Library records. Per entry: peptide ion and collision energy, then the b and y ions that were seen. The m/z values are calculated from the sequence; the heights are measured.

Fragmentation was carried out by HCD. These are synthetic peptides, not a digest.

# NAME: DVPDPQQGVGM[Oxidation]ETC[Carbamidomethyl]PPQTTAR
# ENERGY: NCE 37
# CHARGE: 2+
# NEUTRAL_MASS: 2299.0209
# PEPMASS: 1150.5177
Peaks
1) 770.4155 [999] y7
2) 930.4462 [250] y8
3) 1031.4939 [210] y9
4) 673.3628 [160] y6
5) 1160.5365 [150] y10
6) 448.2514 [120] y4
7) 175.1190 [110] y1
8) 347.2037 [100] y3
9) 1364.5933 [100] y12
10) 246.1561 [70] y2
11) 1520.6832 [60] y14
12) 576.3100 [40] y5
13) 215.1026 [20] b2
14) 937.4302 [20] y17^2+
15) 1463.6617 [20] y13
16) 1648.7418 [20] y15
17) 1307.5719 [10] y11
$$$$

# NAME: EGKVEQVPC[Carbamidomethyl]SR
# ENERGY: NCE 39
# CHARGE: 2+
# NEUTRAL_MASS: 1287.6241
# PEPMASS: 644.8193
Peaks
1) 519.2344 [999] y4
2) 875.4040 [909] y7
3) 974.4724 [549] y8
4) 746.3614 [430] y6
5) 618.3028 [310] y5
6) 414.2347 [230] b4
7) 175.1190 [140] y1
8) 262.1510 [70] y2
9) 315.1663 [70] b3
10) 422.1816 [50] y3
11) 543.2773 [40] b5
12) 551.7873 [30] y9^2+
13) 580.2980 [20] y10^2+
14) 671.3359 [20] b6
15) 1102.5674 [20] y9
16) 770.4043 [10] b7
$$$$

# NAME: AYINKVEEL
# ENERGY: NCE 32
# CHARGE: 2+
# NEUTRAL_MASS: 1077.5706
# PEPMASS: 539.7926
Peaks
1) 235.1077 [999] b2
2) 731.3934 [899] y6
3) 844.4775 [829] y7
4) 132.1019 [559] y1
5) 617.3505 [320] y5
6) 818.4407 [220] b7
7) 689.3981 [210] b6
8) 947.4833 [160] b8
9) 348.1918 [80] b3
10) 462.2347 [70] b4
11) 261.1445 [60] y2
12) 590.3297 [60] b5
13) 422.7424 [50] y7^2+
14) 390.1871 [30] y3
15) 489.2555 [30] y4
16) 1007.5408 [30] y8
$$$$

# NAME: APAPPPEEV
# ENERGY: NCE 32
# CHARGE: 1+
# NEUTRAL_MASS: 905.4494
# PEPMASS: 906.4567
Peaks
1) 667.3297 [999] y6
2) 570.2770 [659] y5
3) 473.2242 [120] y4
4) 169.0972 [70] b2
5) 337.1870 [60] b4
6) 738.3668 [60] y7
7) 434.2398 [40] b5
8) 240.1343 [20] b3
9) 660.3351 [10] b7
10) 789.3777 [10] b8
$$$$